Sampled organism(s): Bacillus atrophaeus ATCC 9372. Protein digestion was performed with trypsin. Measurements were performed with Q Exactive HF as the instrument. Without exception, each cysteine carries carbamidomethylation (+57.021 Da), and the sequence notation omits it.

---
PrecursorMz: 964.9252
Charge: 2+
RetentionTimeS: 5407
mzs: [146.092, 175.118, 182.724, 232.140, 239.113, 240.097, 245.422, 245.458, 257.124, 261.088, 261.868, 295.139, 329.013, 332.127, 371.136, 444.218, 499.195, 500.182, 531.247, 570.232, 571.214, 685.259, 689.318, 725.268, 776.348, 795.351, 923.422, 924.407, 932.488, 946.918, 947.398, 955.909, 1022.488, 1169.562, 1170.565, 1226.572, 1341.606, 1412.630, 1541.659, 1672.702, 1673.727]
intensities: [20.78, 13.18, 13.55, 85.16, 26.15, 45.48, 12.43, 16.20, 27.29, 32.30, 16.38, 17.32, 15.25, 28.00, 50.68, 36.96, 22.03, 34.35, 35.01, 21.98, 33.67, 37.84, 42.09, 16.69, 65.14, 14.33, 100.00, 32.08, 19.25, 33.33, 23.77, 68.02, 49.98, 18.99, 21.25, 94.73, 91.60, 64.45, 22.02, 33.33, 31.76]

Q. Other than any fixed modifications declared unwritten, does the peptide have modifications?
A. Yes, the following: deamidation on N6.

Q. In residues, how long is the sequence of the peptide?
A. The peptide has 18 residues.

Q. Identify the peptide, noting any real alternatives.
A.
1. QQMEAN[+0.9840]GFVFSGTSPDGR 0.99

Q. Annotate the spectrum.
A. 175.118 y1 | 232.140 y2 | 444.218 y4 | 531.247 y5 | 689.318 y7 | 776.348 y8 | 923.422 y9 | 1022.488 y10 | 1169.562 y11 | 1226.572 y12 | 1341.606 y13 | 1412.630 y14 | 1541.659 y15 | 1672.702 y16 | 257.124 b2 | 239.113 b2-18 | 240.097 b2-17 | 371.136 b3-17 | 499.195 b4-18 | 500.182 b4-17 | 570.232 b5-18 | 571.214 b5-17 | 685.259 b6-18 | 955.909 precursor-18^2 | 261.088 internal-ME | 332.127 internal-MEA | 1170.565 y11 iso1

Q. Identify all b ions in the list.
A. b2.

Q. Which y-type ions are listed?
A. y1, y2, y4, y5, y7, y8, y9, y10, y11, y12, y13, y14, y15 and y16.

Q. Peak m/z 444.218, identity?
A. The peak at m/z 444.218 is assigned to y4, which represents the last 4 residues (PDGR), charge 1+.

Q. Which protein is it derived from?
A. CTP synthase (pyrG, A0ABN3ZDM4), residues 471 to 488.